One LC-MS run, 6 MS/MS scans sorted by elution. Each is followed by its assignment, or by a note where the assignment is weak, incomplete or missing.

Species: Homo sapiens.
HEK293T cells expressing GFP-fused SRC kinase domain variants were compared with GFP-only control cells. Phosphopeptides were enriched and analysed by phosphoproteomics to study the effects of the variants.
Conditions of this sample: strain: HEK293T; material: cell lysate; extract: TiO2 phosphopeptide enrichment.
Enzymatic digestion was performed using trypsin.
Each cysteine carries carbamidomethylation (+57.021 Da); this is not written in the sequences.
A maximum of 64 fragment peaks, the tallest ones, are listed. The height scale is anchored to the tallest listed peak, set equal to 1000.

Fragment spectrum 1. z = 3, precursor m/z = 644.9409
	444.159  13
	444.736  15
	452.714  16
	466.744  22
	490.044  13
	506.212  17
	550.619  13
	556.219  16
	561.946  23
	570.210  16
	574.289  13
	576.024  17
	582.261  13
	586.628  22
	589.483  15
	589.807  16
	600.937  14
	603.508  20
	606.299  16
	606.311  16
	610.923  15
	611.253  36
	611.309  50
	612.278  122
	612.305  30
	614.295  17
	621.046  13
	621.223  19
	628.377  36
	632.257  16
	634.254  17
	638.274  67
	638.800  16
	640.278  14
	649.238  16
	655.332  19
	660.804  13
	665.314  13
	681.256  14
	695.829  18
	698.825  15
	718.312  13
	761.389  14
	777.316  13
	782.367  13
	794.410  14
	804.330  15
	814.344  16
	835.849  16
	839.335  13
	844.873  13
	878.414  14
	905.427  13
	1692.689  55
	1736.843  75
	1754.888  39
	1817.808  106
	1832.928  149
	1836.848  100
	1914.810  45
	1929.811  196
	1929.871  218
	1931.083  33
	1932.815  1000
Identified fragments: 1932.815 -> parent, 612.278 -> parent-H3PO4^3, 611.253 -> b5, 506.212 -> b4-H2O, 570.210 -> b9^2, 794.410 -> y6, 681.256 -> b6-NH3
Interpretation: RS(+79.97)SLSSHS(+79.97)HQSQIYR
ID confidence: unlikely
Other candidates: RSS(+79.97)LSSHS(+79.97)HQSQIYR [unlikely]; RS(+79.97)S(+79.97)LSSHSHQSQIYR [unlikely]; RS(+79.97)SLSS(+79.97)HSHQSQIYR [unlikely]

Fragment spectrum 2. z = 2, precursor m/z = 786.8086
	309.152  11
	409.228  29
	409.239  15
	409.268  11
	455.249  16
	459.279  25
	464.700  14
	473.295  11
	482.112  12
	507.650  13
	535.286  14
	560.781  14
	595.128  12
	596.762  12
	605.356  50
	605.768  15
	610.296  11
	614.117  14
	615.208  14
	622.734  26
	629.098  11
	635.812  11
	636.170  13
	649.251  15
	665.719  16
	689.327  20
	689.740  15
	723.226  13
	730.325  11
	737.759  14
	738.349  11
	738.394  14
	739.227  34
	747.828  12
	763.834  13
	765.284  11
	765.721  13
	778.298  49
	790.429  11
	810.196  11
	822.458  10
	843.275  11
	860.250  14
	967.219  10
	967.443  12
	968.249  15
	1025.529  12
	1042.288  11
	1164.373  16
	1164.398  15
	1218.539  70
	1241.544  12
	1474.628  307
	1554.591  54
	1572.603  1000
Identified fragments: 1572.603 -> parent, 1218.539 -> y10, 605.356 -> y5, 778.298 -> parent-NH3^2, 409.228 -> y3, 1164.373 -> b9, 968.249 -> b7, 560.781 -> y10-H3PO4^2, 636.170 -> b5-H3PO4
Interpretation: (-17.03)-QY(+79.97)PDS(+79.97)PHPVPHR
ID confidence: probable
Formula: C64H91N19O24P2; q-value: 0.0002; Protein's organism: Homo sapiens

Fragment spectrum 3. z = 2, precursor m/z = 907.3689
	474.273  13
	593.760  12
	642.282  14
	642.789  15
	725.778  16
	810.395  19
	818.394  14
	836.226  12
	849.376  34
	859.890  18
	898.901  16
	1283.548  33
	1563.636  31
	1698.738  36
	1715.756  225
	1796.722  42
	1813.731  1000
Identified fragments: 1813.731 -> parent, 1283.548 -> y11, 1563.636 -> y13, 725.778 -> y12^2, 642.789 -> y11^2 M+1, 642.282 -> y11^2, 474.273 -> y4, 593.760 -> y10^2
Interpretation: SYIS(+79.97)PHSS(+79.97)PSHTPTR
ID confidence: possible
Other candidates: SYIS(+79.97)PHSSPS(+79.97)HTPTR [unlikely]; SYIS(+79.97)PHS(+79.97)SPSHTPTR [unlikely]; SYIS(+79.97)PHSSPSHT(+79.97)PTR [unlikely]
Protein's organism: Homo sapiens

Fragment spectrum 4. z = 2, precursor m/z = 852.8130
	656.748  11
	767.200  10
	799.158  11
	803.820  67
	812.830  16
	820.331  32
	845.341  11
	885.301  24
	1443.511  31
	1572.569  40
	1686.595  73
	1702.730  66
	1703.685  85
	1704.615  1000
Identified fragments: 1704.615 -> parent, 803.820 -> parent-H3PO4^2, 1572.569 -> b14, 820.331 -> y7, 1443.511 -> b13, 885.301 -> b8, 656.748 -> b12^2
Interpretation: GSSHS(+79.97)PDHPGCLMEN
ID confidence: likely
Other candidates: GSS(+79.97)HSPDHPGCLMEN [unlikely]; GS(+79.97)SHSPDHPGCLMEN [unlikely]
Protein's organism: Homo sapiens

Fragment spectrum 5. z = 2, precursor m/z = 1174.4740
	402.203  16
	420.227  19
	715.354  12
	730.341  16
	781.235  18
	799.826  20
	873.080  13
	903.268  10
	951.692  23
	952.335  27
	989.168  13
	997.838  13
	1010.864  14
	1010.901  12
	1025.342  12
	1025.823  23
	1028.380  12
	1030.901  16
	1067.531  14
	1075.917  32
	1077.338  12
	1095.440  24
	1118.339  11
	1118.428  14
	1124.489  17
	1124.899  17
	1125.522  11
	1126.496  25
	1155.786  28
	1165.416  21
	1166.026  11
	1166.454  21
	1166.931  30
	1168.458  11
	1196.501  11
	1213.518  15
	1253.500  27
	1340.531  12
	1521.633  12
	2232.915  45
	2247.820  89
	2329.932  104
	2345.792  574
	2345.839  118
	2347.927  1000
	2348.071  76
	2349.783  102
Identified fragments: 1253.500 -> b12, 1095.440 -> b10, 730.341 -> y6, 1030.901 -> y18^2, 402.203 -> b4, 1340.531 -> y12, 1196.501 -> y10
Interpretation: SLSNS(+79.97)NPDISGTPTS(+79.97)PDDEVR
ID confidence: likely
Other candidates: SLSNS(+79.97)NPDISGTPT(+79.97)SPDDEVR [unlikely]; SLSNS(+79.97)NPDISGT(+79.97)PTSPDDEVR [unlikely]

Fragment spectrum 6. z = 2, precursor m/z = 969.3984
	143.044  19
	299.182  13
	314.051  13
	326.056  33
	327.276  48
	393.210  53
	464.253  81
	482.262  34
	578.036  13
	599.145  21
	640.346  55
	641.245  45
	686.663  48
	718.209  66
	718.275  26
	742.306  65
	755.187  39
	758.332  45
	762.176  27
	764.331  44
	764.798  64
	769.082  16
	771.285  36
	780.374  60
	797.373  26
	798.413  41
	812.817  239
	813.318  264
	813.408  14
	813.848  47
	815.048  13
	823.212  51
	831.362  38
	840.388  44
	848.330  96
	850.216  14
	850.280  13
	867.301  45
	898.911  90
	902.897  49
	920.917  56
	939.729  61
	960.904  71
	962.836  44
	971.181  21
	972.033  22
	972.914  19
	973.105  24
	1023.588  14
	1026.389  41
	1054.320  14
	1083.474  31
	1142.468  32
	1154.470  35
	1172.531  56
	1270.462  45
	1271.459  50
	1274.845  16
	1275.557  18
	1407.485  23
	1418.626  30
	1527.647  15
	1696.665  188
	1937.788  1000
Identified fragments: 1937.788 -> parent, 813.318 -> y13^2 M+1, 812.817 -> y13^2, 848.330 -> y14^2, 464.253 -> b5-H2O, 960.904 -> parent-NH3^2, 393.210 -> b4-H2O, 1271.459 -> y10 M+1, 758.332 -> y6, 1270.462 -> y10, 1026.389 -> y8, 482.262 -> b5, 797.373 -> b7
Interpretation: ELAPAWEDTS(+79.97)PEQDNR
ID confidence: likely
Other candidates: ELAPAWEDT(+79.97)SPEQDNR [unlikely]
Protein's organism: Homo sapiens